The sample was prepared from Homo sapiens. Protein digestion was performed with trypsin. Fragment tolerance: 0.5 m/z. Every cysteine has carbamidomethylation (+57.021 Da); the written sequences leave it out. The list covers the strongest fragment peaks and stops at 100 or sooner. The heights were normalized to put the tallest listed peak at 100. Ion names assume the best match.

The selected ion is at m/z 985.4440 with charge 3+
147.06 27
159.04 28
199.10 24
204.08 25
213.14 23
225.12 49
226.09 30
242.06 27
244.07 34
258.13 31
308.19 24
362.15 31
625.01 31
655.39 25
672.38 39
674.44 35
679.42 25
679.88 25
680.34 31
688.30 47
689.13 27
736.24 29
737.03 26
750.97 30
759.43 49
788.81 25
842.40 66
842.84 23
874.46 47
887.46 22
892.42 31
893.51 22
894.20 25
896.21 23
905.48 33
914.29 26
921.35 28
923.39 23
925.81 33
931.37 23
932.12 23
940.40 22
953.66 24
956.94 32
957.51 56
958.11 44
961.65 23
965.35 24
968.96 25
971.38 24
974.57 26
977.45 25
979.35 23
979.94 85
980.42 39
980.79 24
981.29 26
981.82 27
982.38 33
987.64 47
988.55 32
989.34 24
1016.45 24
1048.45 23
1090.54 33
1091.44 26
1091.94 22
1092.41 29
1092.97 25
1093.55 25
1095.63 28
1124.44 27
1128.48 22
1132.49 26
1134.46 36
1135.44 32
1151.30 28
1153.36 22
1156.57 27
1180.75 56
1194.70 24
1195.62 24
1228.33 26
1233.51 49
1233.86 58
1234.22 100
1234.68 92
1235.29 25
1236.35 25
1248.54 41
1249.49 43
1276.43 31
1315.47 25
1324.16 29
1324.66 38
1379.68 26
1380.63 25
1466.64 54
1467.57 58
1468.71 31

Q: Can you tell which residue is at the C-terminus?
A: That is lysine (K).

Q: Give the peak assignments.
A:
* 147.06 = y1 +K
* 362.15 = y3 +SQ
* 672.38 = y5 +YF
* 759.43 = y6 +S
* 874.46 = y7 +D
* 987.64 = y8 +L
* 1134.46 = y9 +F
* 1248.54 = y10 +N
* 625.01 = y10 2+
* 1379.68 = y11 +M
* 1466.64 = y12 +S
* 1315.47 = y24 2+
* 225.12 = b2 +HS
* 655.39 = b7
* 1132.49 = b11
* 688.30 = b14 2+ +DGA
* 308.19 = b3-H2O
* 679.42 = b14-H2O 2+
* 988.55 = y8 isotope
* 1135.44 = y9 isotope
* 1380.63 = y11 isotope
* 1467.57 = y12 isotope

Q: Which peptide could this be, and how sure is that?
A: {"HSTGGTNKDYADGAISMNFLDSYFSQK": "99%"}